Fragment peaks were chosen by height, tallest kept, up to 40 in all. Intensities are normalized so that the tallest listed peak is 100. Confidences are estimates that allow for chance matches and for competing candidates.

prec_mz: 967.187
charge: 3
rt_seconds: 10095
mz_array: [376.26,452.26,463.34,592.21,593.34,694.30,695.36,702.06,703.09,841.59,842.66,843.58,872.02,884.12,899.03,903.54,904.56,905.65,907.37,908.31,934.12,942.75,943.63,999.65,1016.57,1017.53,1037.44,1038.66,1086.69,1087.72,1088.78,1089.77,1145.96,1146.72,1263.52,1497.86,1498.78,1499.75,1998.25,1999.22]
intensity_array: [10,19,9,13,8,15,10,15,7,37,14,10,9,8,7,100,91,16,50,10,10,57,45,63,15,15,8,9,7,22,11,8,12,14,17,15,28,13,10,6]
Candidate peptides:
- [TMT6plex]-STYIFPVDETDPFAALPTLESK[TMT6plex], 90%
Elemental formula: C129[13C]8H209N25[15N]2O41; Theoretical neutral mass: 2898.5308 Da; Bonds covered: 10 of 21; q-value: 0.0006; Residues the ladder does not order: S1-I4, P6-V7, D8-D11, P12-A14, P17-L19
Labelled peaks: y1 = 376.26, y6^2 = 452.26, y2 = 463.34, y3 = 592.21, b4 = 694.30, y11^2 = 702.06, b5 = 841.59, b5 iso1 = 842.66, y6 = 903.54, b14^2 = 907.37, b15^2 = 942.75, y7 = 1016.57, b7 = 1037.44, b17-H2O^2 = 1038.66, y8 = 1087.72, y8 iso1 = 1088.78, b9-H2O = 1263.52, b11 = 1497.86

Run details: Species sampled: Paratrimastix pyriformis. Sample conditions: material: cells; tmt channels: differential centrifugation subcellular fractions (LOPIT). Proteins were subjected to digestion with trypsin. The instrument in this experiment was Orbitrap Fusion; ions were fragmented by CID. Fragments were measured at unit resolution, so match them within 0.5 m/z.